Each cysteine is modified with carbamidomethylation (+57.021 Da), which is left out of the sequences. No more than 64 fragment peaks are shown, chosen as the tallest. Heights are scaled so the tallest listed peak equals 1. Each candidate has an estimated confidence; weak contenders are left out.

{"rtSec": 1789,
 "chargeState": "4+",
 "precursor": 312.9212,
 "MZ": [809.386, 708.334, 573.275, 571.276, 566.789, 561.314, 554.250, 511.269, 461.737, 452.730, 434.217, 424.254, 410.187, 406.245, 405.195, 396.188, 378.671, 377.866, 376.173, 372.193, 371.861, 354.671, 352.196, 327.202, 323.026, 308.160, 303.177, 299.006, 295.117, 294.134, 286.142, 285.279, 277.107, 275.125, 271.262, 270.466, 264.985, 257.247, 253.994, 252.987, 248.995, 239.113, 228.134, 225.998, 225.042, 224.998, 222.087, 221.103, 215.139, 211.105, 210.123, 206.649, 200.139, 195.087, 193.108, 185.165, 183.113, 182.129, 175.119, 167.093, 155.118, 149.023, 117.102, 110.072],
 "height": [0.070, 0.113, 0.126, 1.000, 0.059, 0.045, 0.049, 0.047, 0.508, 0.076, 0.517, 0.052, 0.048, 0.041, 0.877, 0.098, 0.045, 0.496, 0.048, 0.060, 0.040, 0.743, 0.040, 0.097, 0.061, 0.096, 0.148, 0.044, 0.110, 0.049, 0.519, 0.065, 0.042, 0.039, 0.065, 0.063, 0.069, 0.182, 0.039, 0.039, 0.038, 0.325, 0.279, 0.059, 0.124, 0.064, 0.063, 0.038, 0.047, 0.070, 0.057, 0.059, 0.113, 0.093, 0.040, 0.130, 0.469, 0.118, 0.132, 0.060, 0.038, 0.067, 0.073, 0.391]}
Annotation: 175.12: y1 +R, 303.18: y2 +Q, 434.22: y3 +M, 571.28: y4 +H, 286.14: y4++, 708.33: y5 +H, 354.67: y5++, 809.39: y6 +T, 405.20: y6++, 270.47: y6+++, 461.74: y7++ +I, 308.16: y7+++, 511.27: y8++ +V, 228.13: b2 +VQ, 327.20: b3 +V, 554.25: y4-NH3, 396.19: y6-H2O++, 452.73: y7-H2O++, 566.79: y9-NH3++, 210.12: b2-H2O, 211.11: b2-NH3, 200.14: a2, 215.14: internal IT, 221.10: internal TH-H2O, 239.11: internal TH, 275.13: internal HH, 352.20: internal ITH, 376.17: internal THH, 110.07: imm H
Putative peptide: VQVITHHMQR
Match probability: 0.99
Alternatives: none
Formula: C53H89N19O14S | Precursor error: -0.0 ppm | Share of listed intensity explained: 67% | Protein's organism: Homo sapiens | Stretches of unproven order: V1-Q2

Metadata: Species of origin: Homo sapiens. Fragmentation type: HCD.